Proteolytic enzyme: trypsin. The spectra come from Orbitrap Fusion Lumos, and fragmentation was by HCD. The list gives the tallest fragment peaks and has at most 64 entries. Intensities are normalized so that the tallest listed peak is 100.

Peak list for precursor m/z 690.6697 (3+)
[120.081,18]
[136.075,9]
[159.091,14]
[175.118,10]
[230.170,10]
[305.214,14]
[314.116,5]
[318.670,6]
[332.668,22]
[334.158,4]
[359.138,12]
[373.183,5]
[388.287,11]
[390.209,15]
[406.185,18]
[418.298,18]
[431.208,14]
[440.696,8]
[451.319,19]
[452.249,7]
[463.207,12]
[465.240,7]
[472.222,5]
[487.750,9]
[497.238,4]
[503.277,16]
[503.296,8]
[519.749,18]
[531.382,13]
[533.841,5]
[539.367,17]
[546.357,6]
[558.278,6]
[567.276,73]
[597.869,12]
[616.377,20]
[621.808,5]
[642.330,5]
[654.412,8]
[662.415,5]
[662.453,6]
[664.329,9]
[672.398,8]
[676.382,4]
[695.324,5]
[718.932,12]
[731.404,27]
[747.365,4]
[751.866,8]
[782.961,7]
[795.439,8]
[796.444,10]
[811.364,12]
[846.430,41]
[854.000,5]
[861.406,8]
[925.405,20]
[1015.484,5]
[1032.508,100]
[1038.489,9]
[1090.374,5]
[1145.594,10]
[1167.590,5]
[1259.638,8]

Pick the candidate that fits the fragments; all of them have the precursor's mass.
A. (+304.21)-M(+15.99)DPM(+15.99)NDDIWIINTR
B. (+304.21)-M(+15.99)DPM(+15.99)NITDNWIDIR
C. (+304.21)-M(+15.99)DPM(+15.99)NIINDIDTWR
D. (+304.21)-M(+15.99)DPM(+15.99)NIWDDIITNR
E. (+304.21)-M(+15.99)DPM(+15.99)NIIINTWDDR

The answer is (+304.21)-M(+15.99)DPM(+15.99)NIWDDIITNR, option D. A count of matched b and y ions gives 11 for A, 10 for B, 10 for C, 15 for D and 10 for E.

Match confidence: 99%
Peak labels: 1032.508 -> y_8 | 567.276 -> b_2 | 846.430 -> y_7 | 731.404 -> y_6 | 925.405 -> b_5 | 616.377 -> y_5 | 503.277 -> b_2-CH4SO | 390.209 -> y_3 | 305.214 -> tag ion | 159.091 -> imm. W | 359.138 -> internal-PM(+15.99)N | 811.364 -> b_4 | 1145.594 -> y_9 | 175.118 -> y_1 | 1038.489 -> b_6 | 664.329 -> b_3 | 1259.638 -> y_10 | 861.406 -> b_5-CH4SO | 503.296 -> y_4 | 452.249 -> b_1 | 1015.484 -> y_8-NH3 | 472.222 -> internal-PM(+15.99)NI | 695.324 -> y_11-NH3^2 | 373.183 -> y_3-NH3 | 621.808 -> y_10-NH3^2 | 747.365 -> b_4-CH4SO